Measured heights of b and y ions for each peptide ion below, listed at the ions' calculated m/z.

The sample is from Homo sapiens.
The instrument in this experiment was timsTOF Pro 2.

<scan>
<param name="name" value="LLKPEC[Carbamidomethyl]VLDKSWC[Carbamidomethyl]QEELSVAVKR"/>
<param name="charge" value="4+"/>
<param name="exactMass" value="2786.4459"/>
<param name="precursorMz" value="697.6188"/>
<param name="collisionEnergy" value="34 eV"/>
<masses>330.214 386.756 402.282 420.736 451.277 473.319 572.388 598.839 659.420 752.882 772.504 879.439 901.547 917.959 943.961 1008.482 1030.589 1065.024 1104.051 1158.648 1283.703</masses>
<heights>43 37 24 41 37 22 36 21 88 23 45 36 24 65 58 100 9 9 10 23 21</heights>
<assignment>"y6++" "y7++" "y3" "b7++" "y8++" "y4" "y5" "b10++" "y6" "y12++" "y7" "b14++" "y8" "y15++" "b15++" "b16++" "y9" "b17++" "y18++" "y10" "b11"</assignment>
</scan>

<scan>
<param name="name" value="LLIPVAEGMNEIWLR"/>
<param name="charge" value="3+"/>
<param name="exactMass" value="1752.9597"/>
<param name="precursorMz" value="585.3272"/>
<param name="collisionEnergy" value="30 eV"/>
<masses>288.203 340.259 474.282 536.381 574.282 587.366 716.409 736.460 793.482 830.452 961.492 1018.514 1147.556 1218.594</masses>
<heights>87 100 94 32 12 68 57 66 35 74 13 61 29 13</heights>
<assignment>"y2" "b3" "y3" "b5" "y9++" "y4" "y5" "b7" "b8" "y6" "y7" "y8" "y9" "y10"</assignment>
</scan>

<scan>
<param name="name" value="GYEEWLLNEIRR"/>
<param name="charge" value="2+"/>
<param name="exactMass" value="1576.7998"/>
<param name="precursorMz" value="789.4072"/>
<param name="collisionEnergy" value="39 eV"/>
<masses>350.135 444.304 479.177 665.257 687.390 800.474 891.425 1099.637 1403.695</masses>
<heights>9 36 100 38 47 30 8 18 19</heights>
<assignment>"b3" "y3" "b4" "b5" "y5" "y6" "b7" "y8" "b11"</assignment>
</scan>

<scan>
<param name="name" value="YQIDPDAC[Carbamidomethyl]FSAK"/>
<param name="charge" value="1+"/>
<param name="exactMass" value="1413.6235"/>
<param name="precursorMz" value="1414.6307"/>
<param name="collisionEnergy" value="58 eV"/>
<masses>452.250 612.281 617.293 683.318 895.398 1010.425 1197.488</masses>
<heights>65 30 72 100 90 57 17</heights>
<assignment>"y4" "y5" "b5" "y6" "y8" "y9" "b10"</assignment>
</scan>

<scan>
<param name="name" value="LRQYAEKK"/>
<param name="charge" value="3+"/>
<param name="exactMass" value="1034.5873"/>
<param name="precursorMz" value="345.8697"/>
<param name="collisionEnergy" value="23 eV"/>
<masses>270.192 275.208 398.251 404.250 561.314 632.352 889.489</masses>
<heights>100 37 48 15 55 30 64</heights>
<assignment>"b2" "y2" "b3" "y3" "b4" "b5" "b7"</assignment>
</scan>

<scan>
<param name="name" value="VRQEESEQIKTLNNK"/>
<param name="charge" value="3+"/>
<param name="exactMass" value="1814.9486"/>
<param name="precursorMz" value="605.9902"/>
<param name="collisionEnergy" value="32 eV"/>
<masses>359.216 375.199 488.283 513.278 589.330 642.321 664.844 717.425 729.353 780.897 858.395 986.454 1099.538</masses>
<heights>35 73 35 29 14 34 100 57 13 49 38 39 32</heights>
<assignment>"y6++" "y3" "y4" "b4" "y5" "b5" "b11++" "y6" "b6" "y13++" "b7" "b8" "b9"</assignment>
</scan>

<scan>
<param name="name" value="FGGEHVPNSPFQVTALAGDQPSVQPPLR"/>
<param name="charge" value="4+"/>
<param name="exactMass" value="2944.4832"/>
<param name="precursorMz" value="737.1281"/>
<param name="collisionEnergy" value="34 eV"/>
<masses>241.658 305.687 385.256 391.161 419.696 447.264 463.212 482.309 511.738 528.220 585.272 597.317 610.367 627.289 632.836 649.302 689.378 698.836 709.436 749.360 784.878 796.468 824.954 838.384 841.420 893.520 905.450 925.416 1021.579 1075.519 1136.606 1168.569 1169.537 1193.627 1209.642 1297.596 1396.664 1497.712 1568.749</masses>
<heights>15 49 39 31 39 42 14 100 53 25 16 29 45 16 32 34 6 27 27 72 29 32 24 16 32 32 16 15 14 38 14 25 14 16 29 7 44 26 7</heights>
<assignment>"y4++" "y5++" "y3" "b4" "b8++" "y8++" "b9++" "y4" "b10++" "b5" "b11++" "y11++" "y5" "b6" "y12++" "b12++" "y13++" "b13++" "y6" "b14++" "b15++" "y7" "y16++" "b8" "b16++" "y8" "b18++" "b9" "y9" "b21++" "y10" "b23++" "b11" "y11" "y23++" "b12" "b13" "b14" "b15"</assignment>
</scan>

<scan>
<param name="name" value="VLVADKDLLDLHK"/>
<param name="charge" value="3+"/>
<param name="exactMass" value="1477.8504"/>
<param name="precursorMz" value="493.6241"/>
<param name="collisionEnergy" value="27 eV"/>
<masses>284.172 312.228 397.256 491.290 498.292 512.283 548.803 584.322 625.367 626.387 633.856 690.398 738.451 741.414 853.478 854.498 981.573 1096.600 1167.637</masses>
<heights>100 32 43 23 27 80 40 94 23 28 84 77 59 28 39 12 39 10 24</heights>
<assignment>"y2" "b3" "y3" "y8++" "b5" "y4" "y9++" "y10++" "y5" "b6" "y11++" "y12++" "y6" "b7" "y7" "b8" "y8" "y9" "y10"</assignment>
</scan>

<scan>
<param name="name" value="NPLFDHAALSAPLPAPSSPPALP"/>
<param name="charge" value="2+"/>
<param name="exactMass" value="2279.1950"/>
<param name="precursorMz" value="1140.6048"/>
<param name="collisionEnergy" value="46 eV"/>
<masses>494.297 581.329 587.282 765.414 933.504 979.500 1066.532 1137.569 1143.641 1347.706 1515.795 1693.927</masses>
<heights>100 26 74 56 47 11 39 32 61 11 13 46</heights>
<assignment>"y5" "y6" "b5" "y8" "y10" "b9" "b10" "b11" "y12" "b13" "b15" "y18"</assignment>
</scan>

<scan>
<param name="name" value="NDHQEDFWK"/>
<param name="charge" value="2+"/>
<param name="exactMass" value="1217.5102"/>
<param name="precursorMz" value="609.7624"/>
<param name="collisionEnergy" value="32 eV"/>
<masses>333.192 367.136 480.261 495.195 595.287 624.237 724.330 739.264 852.389 886.333 989.448 1072.412</masses>
<heights>25 89 76 44 100 80 26 97 55 71 13 24</heights>
<assignment>"y2" "b3" "y3" "b4" "y4" "b5" "y5" "b6" "y6" "b7" "y7" "b8"</assignment>
</scan>

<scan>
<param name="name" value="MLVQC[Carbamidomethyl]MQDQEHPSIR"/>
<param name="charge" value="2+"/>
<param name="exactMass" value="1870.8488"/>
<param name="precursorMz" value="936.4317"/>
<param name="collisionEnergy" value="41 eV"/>
<masses>245.132 344.200 375.235 472.288 609.347 738.389 763.330 866.448 981.475 1006.415 1109.533 1240.574 1263.517 1400.576 1400.604 1627.732</masses>
<heights>12 23 13 100 22 5 31 12 23 40 5 5 20 6 20 13</heights>
<assignment>"b2" "b3" "y3" "y4" "y5" "y6" "b6" "y7" "y8" "b8" "y9" "y10" "b10" "b11" "y11" "y13"</assignment>
</scan>